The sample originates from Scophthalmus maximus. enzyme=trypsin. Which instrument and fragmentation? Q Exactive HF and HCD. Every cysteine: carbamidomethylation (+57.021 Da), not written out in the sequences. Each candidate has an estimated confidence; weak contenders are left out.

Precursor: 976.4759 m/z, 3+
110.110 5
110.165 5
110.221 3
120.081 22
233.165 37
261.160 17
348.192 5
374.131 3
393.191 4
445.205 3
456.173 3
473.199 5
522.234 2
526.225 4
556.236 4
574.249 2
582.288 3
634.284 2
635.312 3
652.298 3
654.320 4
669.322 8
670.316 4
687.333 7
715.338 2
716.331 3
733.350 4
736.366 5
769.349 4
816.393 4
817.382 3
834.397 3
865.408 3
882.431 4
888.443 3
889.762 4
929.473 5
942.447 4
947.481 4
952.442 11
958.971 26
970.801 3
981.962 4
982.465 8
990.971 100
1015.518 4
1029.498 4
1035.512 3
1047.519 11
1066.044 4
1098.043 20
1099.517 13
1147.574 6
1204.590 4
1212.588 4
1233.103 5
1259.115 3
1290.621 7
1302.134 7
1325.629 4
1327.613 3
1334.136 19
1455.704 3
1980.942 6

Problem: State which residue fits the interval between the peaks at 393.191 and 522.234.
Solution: Subtraction gives 129.043, which matches the residue mass of glutamate (E) (129.043).

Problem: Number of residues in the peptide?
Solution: Residue count: 26.

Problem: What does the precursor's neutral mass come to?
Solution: 2926.406 Da, where the mass equals 3 times (m/z − 1.00728).

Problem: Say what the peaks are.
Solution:
393.191	y3
522.234	y4
635.312	y5
736.366	y6
865.408	y7
952.442	y8
1099.517	y9
1212.588	y10
1327.613	y11
1455.704	y12
942.447	y16^2+
1980.942	y17
990.971	y17^2+
1047.519	y18^2+
1098.043	y19^2+
1147.574	y20^2+
1204.590	y21^2+
1233.103	y22^2+
1290.621	y23^2+
1334.136	y24^2+
889.762	y24^3+
261.160	b2
348.192	b3
634.284	b6
733.350	b7
834.397	b8
947.481	b9
888.443	y8-CH4SO
1035.512	y9-CH4SO
958.971	y17-CH4SO^2+
981.962	y17-H2O^2+
982.465	y17-NH3^2+
1015.518	y18-CH4SO^2+
1066.044	y19-CH4SO^2+
1302.134	y24-CH4SO^2+
1325.629	y24-NH3^2+
445.205	b4-H2O
715.338	b7-H2O
716.331	b7-NH3
816.393	b8-H2O
817.382	b8-NH3
929.473	b9-H2O
1259.115	b23-H2O^2+
233.165	a2
970.801	precursor-NH3^3+
374.131	SN(deam)GN internal
526.225	PGQQD internal
654.320	PGQQDK internal
120.081	imm F

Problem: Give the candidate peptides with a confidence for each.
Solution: FLSN(deam)GNVTIPGQQDKDLFSETLEAM(ox)R
Reliability: confident, 99%